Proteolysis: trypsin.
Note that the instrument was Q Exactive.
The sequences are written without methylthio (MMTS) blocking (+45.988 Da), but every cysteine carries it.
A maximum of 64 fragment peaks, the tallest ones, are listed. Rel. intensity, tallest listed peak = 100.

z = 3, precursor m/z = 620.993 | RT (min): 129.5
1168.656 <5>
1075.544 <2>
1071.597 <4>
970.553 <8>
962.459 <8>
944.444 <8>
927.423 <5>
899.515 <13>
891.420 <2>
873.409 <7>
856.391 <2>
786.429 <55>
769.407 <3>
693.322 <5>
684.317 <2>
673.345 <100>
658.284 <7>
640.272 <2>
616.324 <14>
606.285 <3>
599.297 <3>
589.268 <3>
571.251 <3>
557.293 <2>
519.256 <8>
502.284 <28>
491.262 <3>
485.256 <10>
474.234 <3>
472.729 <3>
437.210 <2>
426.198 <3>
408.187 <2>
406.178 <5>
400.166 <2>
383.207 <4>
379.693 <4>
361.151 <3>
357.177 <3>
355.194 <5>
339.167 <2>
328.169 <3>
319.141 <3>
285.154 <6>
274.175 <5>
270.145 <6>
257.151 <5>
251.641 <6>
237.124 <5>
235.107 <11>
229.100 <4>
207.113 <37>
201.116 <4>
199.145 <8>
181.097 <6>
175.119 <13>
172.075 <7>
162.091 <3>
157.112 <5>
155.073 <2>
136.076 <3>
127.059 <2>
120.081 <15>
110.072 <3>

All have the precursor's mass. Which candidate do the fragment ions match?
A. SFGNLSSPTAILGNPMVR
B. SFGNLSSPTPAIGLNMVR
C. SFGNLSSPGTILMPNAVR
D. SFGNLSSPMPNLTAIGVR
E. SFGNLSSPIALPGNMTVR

Best fit: A
Matches (b and y ions) = 16 for A, 10 for B, 8 for C, 8 for D and 9 for E.

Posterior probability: 99%
Ion assignments:
  120.081 imm(F)
  175.119 y1
  207.113 a2
  229.100 int. PM
  235.107 b2
  270.145 int. PTA
  285.154 int. GNL
  319.141 int. FGN
  328.169 int. PMV
  357.177 int. SPTA
  400.166 int. GNPM
  485.256 y4-NH3
  491.262 a5
  502.284 y4
  519.256 b5
  589.268 b6-NH3
  599.297 y5-NH3
  606.285 b6
  616.324 y5
  673.345 y6
  693.322 b7
  769.407 y7-NH3
  786.429 y7
  873.409 b9-H2O
  891.420 b9
  899.515 y8
  944.444 b10-H2O
  962.459 b10
  970.553 y9
  1071.597 y10
  1075.544 b11
  1168.656 y11